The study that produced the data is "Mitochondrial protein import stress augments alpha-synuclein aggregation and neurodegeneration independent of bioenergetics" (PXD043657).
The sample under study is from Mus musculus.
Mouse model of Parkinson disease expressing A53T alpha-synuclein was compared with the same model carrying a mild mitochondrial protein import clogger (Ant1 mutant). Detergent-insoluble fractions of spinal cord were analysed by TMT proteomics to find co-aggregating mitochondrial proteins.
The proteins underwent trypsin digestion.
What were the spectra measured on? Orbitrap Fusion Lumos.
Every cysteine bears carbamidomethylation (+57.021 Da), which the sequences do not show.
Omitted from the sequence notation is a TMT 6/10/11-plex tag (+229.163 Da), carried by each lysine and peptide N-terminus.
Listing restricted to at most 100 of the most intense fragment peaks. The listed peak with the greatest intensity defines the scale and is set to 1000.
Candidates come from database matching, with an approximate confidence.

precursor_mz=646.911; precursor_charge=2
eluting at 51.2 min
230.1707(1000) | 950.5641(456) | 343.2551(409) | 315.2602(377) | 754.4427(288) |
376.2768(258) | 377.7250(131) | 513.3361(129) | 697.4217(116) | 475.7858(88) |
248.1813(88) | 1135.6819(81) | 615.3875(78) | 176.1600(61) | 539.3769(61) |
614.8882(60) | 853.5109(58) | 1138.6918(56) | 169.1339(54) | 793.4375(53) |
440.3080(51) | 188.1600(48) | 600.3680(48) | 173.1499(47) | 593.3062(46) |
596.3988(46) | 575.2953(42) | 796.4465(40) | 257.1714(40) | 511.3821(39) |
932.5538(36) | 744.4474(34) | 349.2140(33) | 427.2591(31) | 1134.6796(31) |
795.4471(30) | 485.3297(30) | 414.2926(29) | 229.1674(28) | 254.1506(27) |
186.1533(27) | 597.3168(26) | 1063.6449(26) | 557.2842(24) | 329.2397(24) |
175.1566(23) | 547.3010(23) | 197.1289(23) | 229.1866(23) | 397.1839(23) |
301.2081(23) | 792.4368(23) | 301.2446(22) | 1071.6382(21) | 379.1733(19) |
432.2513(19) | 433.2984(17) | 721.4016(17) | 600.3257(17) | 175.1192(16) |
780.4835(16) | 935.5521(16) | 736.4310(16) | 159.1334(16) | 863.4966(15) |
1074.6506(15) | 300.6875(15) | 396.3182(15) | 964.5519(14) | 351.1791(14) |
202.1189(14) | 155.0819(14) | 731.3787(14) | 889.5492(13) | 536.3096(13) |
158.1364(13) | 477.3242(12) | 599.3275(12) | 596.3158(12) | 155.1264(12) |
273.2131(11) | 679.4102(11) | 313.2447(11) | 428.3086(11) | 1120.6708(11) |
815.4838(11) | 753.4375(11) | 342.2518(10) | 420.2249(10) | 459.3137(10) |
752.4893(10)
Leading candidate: LPVGPSHK
Assignment confidence: 0.99
Alternative assignments: -
Calculated mass: 1291.8018 Da; Explained intensity: 71%; Source protein: NADH dehydrogenase [ubiquinone] 1 alpha subcomplex subunit 7 (Ndufa7, Q9Z1P6); Protein positions: 41-48; Protein's organism: Mus musculus; Neutral mass: 1291.807 Da; Order not shown by the fragments: none
Peak annotations:
230.1707  tag ion
950.5641  y7
343.2551  b1
315.2602  a1
754.4427  y5
376.2768  y1
377.7250  y5(2+)
513.3361  y2
697.4217  y4
475.7858  y7(2+)
539.3769  b3
853.5109  y6
169.1339  int PV-CO
440.3080  b2
600.3680  y3
596.3988  b4
575.2953  int PVGPSH
511.3821  a3
932.5538  y7-H2O
349.2140  y4(2+)
427.2591  y6(2+)
254.1506  int PVG
197.1289  int PV
379.1733  int GPSH
780.4835  b6
736.4310  y5-H2O
155.0819  int GP
679.4102  y4-H2O
752.4893  a6